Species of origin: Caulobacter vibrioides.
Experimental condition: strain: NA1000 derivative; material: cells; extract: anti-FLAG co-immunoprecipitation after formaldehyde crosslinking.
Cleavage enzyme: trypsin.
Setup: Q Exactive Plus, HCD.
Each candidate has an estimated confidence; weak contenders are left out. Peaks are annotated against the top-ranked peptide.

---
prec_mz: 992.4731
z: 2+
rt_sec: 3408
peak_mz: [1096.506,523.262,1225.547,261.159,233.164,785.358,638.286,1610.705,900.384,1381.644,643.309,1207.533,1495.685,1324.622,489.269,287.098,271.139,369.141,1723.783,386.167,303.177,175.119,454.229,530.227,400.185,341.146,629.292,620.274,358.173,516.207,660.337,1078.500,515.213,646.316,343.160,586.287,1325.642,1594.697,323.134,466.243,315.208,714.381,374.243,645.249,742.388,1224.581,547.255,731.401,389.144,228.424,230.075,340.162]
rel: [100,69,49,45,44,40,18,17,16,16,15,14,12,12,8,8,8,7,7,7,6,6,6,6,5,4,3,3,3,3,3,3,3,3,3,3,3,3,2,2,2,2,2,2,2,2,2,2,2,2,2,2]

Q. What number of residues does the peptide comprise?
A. The peptide has 18 residues.

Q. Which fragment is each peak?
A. 175.119 = y1+; 303.177 = y3+; 466.243 = y4+; 523.262 = y5+; 638.286 = y6+; 785.358 = y7+; 900.384 = y8+; 1096.506 = y10+; 1225.547 = y11+; 1324.622 = y12+; 1381.644 = y13+; 1495.685 = y14+; 1610.705 = y15+; 1723.783 = y16+; 261.159 = b2+; 374.243 = b3+; 489.269 = b4+; 660.337 = b6+; 1078.500 = y10-H2O+; 1207.533 = y11-H2O+; 586.287 = b5-NH3+; 643.309 = b6-NH3+; 742.388 = b7-NH3+; 233.164 = a2+; 230.075 = DN internal; 271.139 = NGV internal; 287.098 = DNG internal; 343.160 = IDN internal; 386.167 = DNGV internal; 400.185 = IDNG internal

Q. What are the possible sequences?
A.
  FLIDNGVEPVDFN[Deamidated]GYGAR - 99%

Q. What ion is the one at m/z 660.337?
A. m/z 660.337 represents b6+, namely the first 6 residues (FLIDNG), charge 1+.

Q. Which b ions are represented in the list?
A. b2, b3, b4 and b6.

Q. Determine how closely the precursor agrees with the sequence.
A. The calculated m/z comes out at 992.4760, for an error of -2.9 ppm.

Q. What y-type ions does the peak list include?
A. y1, y3, y4, y5, y6, y7, y8, y10, y11, y12, y13, y14, y15 and y16.